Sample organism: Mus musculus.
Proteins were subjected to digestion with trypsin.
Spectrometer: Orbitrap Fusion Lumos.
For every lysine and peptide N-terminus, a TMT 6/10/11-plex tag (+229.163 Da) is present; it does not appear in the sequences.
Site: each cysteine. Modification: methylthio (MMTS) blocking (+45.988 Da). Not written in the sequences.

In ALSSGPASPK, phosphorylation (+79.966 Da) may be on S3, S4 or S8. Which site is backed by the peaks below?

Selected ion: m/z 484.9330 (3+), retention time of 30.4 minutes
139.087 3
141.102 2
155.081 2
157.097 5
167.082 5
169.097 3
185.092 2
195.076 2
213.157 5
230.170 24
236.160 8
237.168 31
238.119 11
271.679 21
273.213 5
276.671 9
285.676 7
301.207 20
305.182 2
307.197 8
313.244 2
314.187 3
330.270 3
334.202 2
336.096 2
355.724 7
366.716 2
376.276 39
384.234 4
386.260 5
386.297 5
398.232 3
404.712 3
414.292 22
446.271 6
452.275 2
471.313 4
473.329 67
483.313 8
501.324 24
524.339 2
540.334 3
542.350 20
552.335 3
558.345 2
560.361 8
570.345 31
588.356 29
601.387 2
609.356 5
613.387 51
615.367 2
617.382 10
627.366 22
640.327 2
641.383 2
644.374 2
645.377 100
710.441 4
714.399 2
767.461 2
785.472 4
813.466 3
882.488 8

Putting the modification on S8 matches b4 at 588.356, b5 at 645.377 and b7 at 813.466; putting it on S4 does not. The observation of b3 at 501.324, b4 at 588.356 and b5 at 645.377 is consistent with S8 and inconsistent with S3. ALSSGPAS[Phospho]PK, with S8 as the site.

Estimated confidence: confident, 99%
Peak identities:
m/z 141.10: int. PA-CO
m/z 155.08: int. GP
m/z 169.10: int. PA
m/z 230.17: intact tag
m/z 237.17: y2^2
m/z 271.68: y3-H3PO4^2
m/z 273.21: a1
m/z 301.21: b1
m/z 307.20: y4-H3PO4^2
m/z 336.10: int. PAS[Phospho]
m/z 355.72: y5-H3PO4^2
m/z 376.28: y1
m/z 384.23: y6-H3PO4^2
m/z 386.30: a2
m/z 404.71: y5^2
m/z 414.29: b2
m/z 452.28: prec-H3PO4^3
m/z 473.33: y2
m/z 483.31: b3-H2O
m/z 501.32: b3
m/z 542.35: y3-H3PO4
m/z 560.36: a4
m/z 570.35: b4-H2O
m/z 588.36: b4
m/z 613.39: y4-H3PO4
m/z 617.38: a5
m/z 627.37: b5-H2O
m/z 640.33: y3
m/z 645.38: b5
m/z 710.44: y5-H3PO4
m/z 767.46: y6-H3PO4
m/z 785.47: a7
m/z 813.47: b7
m/z 882.49: b8-H3PO4